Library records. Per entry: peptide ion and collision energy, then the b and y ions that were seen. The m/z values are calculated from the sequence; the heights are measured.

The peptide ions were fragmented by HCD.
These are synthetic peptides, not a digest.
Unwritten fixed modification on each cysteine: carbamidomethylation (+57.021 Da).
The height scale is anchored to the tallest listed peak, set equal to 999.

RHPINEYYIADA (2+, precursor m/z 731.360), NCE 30
Masse 1073.516 Int. 999 [b8], Masse 455.730 Int. 959 [b7^2], Masse 537.262 Int. 899 [b8^2], Masse 910.453 Int. 759 [b7], Masse 747.390 Int. 440 [b6], Masse 374.198 Int. 410 [b6^2]
Masse 205.082 Int. 350 [y2], Masse 1186.600 Int. 260 [b9], Masse 294.167 Int. 230 [b2], Masse 276.119 Int. 190 [y3], Masse 593.804 Int. 190 [b9^2], Masse 504.304 Int. 140 [b4]
Masse 1257.637 Int. 140 [b10], Masse 618.347 Int. 90 [b5], Masse 629.322 Int. 80 [b10^2], Masse 686.836 Int. 70 [b11^2], Masse 389.203 Int. 50 [y4]

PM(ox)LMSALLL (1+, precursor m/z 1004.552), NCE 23
Masse 873.457 Int. 999 [b8], Masse 760.373 Int. 879 [b7], Masse 647.289 Int. 310 [b6], Masse 489.220 Int. 290 [b4], Masse 358.180 Int. 160 [b3], Masse 576.252 Int. 110 [b5]
Masse 245.095 Int. 50 [b2], Masse 245.186 Int. 10 [y2]

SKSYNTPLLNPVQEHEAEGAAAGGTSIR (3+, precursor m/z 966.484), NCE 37
Masse 1060.538 Int. 999 [y12], Masse 860.458 Int. 809 [y10], Masse 1189.581 Int. 659 [y13], Masse 216.134 Int. 569 [b2], Masse 890.435 Int. 500 [y18^2], Masse 1326.640 Int. 480 [y14]
Masse 989.501 Int. 440 [y11], Masse 175.119 Int. 330 [y1], Masse 590.326 Int. 320 [y6], Masse 732.400 Int. 300 [y8], Masse 661.363 Int. 290 [y7], Masse 303.166 Int. 280 [b3]
Masse 1779.862 Int. 260 [y18], Masse 1455.682 Int. 250 [y15], Masse 1583.741 Int. 240 [y16], Masse 891.457 Int. 180 [b8], Masse 1109.067 Int. 180 [y22^2], Masse 947.456 Int. 170 [y19^2]
Masse 803.437 Int. 160 [y9], Masse 663.823 Int. 150 [y14^2], Masse 681.320 Int. 130 [b6], Masse 792.374 Int. 100 [y16^2], Masse 1893.905 Int. 90 [y19], Masse 375.235 Int. 80 [y3]
Masse 1118.584 Int. 80 [b10], Masse 580.273 Int. 70 [b5], Masse 1003.998 Int. 70 [y20^2], Masse 533.304 Int. 60 [y5], Masse 841.908 Int. 60 [y17^2], Masse 466.230 Int. 50 [b4]
Masse 288.203 Int. 40 [y2], Masse 786.407 Int. 40 [b14^2], Masse 1682.809 Int. 40 [y17], Masse 1019.497 Int. 30 [b18^2]